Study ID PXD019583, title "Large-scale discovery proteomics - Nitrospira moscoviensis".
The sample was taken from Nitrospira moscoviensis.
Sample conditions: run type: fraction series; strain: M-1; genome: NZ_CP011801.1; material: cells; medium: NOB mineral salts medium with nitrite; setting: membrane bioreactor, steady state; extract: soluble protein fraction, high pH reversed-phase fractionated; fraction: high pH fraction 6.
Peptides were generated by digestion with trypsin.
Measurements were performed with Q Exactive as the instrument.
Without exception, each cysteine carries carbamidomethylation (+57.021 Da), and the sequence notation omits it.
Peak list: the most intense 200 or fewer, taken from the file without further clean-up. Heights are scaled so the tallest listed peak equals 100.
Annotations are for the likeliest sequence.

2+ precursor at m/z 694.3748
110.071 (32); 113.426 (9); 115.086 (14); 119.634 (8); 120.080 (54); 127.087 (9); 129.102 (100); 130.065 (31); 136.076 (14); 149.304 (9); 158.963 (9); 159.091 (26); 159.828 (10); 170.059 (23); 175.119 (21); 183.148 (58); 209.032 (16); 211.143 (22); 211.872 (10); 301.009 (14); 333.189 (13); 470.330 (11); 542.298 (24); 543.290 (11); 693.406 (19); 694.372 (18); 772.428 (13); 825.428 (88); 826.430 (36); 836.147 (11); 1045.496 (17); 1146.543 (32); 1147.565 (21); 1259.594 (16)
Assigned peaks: 175.12 is y1, 542.30 is y5, 825.43 is y7, 136.08 is imm(Y), 159.09 is imm(W), 826.43 is y7 iso1
Likeliest peptide: KLTGYPWPGNVR (fairly high, 90%)
Formula: C65H98N18O16
Theoretical neutral mass: 1386.7408 Da
Precursor mass error: -4.2 ppm
Share of listed intensity explained: 25%
Cleavages seen: 3 of 11
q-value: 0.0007
Protein match: Acetoacetate metabolism regulatory protein AtoC (atoC, A0A0K2GID8)
Location: 348-359
Protein's organism: Nitrospira moscoviensis